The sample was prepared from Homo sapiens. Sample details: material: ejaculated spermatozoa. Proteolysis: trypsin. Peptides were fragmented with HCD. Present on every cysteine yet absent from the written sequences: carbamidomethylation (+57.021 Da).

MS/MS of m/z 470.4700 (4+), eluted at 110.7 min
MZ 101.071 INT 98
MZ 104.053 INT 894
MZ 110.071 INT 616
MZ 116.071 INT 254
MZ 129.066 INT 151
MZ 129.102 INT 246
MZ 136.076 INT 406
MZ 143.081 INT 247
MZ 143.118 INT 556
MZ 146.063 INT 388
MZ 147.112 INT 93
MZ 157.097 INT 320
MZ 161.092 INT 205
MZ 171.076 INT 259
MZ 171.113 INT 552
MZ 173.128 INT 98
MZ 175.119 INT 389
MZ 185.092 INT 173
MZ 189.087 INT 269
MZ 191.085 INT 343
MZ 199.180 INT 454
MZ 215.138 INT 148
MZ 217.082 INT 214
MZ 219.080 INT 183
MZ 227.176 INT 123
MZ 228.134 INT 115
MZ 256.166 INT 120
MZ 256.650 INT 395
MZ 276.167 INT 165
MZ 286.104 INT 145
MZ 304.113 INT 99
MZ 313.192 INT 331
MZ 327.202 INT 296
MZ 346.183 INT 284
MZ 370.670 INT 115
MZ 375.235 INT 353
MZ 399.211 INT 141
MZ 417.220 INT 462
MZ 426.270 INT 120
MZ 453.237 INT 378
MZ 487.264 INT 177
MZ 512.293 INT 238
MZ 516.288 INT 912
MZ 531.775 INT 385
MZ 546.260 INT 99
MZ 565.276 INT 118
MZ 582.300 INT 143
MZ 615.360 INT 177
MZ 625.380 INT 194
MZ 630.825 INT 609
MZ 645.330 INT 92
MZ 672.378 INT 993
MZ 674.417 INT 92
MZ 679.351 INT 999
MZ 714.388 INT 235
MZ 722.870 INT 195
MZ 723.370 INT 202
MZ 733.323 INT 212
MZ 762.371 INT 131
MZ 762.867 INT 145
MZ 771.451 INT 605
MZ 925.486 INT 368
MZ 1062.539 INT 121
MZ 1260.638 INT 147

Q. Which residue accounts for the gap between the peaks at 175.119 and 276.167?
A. The match is threonine (T): gap 101.048, residue mass 101.048.

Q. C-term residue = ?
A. Arginine (R).

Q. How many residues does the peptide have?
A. A total of 17 residues.

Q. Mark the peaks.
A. y12 2+ at 679.351 | imm M at 104.053 | imm H at 110.071 | y11 2+ at 630.825 | y4 2+ at 256.650 | y1 at 175.119 | y9 2+ at 531.775 | y12 3+ at 453.237 | y8 at 925.486 | y3 at 375.235 | a2 at 191.085 | y5 2+ at 313.192 | int SP-CO at 157.097 | int ST at 189.087 | int ST-H2O at 171.076 | y4 at 512.293 | int TD at 217.082 | int ST-CO at 161.092 | y13 2+ isotope at 723.370 | y13 2+ at 722.870 | y5 at 625.380 | b2 at 219.080 | int SP at 185.092 | y2 at 276.167 | y11 at 1260.638 | int STD-H2O at 286.104 | y10 2+ at 582.300 | y9 at 1062.539 | int STD at 304.113 | imm Q at 101.071

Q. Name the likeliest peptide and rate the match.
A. MSTDSPPTHGQDIHVTR (confidence 90%)

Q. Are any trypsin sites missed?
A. There are none.